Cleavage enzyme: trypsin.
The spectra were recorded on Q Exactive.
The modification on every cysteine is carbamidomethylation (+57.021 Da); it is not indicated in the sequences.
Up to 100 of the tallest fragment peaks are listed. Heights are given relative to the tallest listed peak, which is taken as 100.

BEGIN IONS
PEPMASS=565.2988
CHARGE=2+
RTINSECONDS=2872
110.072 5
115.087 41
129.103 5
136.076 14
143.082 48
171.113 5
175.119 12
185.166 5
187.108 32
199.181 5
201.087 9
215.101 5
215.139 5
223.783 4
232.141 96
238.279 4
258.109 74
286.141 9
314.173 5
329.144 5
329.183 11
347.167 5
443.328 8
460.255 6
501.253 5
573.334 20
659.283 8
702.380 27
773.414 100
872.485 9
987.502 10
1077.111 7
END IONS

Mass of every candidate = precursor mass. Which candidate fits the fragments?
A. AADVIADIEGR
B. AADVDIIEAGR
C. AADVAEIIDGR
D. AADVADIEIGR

AADVAEIIDGR, choice C.

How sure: very high
Matched peaks: 175.119: y1+, 232.141: y2+, 347.167: y3+, 460.255: y4+, 573.334: y5+, 702.380: y6+, 773.414: y7+, 872.485: y8+, 987.502: y9+, 143.082: b2+, 258.109: b3+, 115.087: a2+, 171.113: int. VA, 187.108: int. DV-CO, 201.087: int. AE, 215.101: int. DV, 286.141: int. ADV, 314.173: int. AEI